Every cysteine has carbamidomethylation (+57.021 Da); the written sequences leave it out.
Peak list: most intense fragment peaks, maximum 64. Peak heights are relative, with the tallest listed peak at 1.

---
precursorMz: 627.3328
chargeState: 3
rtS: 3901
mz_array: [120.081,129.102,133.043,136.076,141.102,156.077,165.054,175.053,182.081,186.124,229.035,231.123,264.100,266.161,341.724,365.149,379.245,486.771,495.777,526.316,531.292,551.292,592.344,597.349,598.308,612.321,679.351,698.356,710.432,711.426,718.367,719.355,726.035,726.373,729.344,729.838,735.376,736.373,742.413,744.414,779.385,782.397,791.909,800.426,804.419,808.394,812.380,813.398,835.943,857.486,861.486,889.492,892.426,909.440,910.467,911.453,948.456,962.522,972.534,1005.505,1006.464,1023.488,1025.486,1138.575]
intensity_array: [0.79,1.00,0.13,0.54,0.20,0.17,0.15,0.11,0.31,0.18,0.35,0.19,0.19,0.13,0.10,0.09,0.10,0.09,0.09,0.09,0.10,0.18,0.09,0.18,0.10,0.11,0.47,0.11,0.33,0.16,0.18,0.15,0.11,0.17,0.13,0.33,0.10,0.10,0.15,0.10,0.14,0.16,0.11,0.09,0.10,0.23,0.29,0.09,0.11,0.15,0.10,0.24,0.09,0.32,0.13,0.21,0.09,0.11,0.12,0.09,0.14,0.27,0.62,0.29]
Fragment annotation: 120.081 = imm. F, 136.076 = imm. Y, 182.081 = y1+, 266.161 = b2+, 379.245 = b3+, 526.316 = b4+, 551.292 = y4+, 597.349 = b5+, 679.351 = y5+, 710.432 = b6+, 791.909 = b13-NH3++, 800.426 = b13++, 808.394 = y6+, 909.440 = y7+, 1006.464 = y8-NH3+, 1023.488 = y8+
Top candidate: KHIFALFNTEQRNVY 99%
Modifications: none; Molecular formula: C87H130N24O23; Calculated mass: 1878.9741 Da; Precursor mass error: +1.3 ppm; Intensity explained: 34%; Bond coverage: 12 of 14; Residues the ladder does not order: K1-H2, R12-N13

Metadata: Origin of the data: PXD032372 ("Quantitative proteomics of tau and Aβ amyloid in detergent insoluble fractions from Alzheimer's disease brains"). Taxonomy: Homo sapiens. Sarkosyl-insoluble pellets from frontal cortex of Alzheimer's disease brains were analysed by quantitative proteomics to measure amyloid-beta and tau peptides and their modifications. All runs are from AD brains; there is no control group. Sample details: material: frontal cortex; clinical group: Alzheimer's disease. Digestion: Lys-N. Instrument: Orbitrap Eclipse, HCD.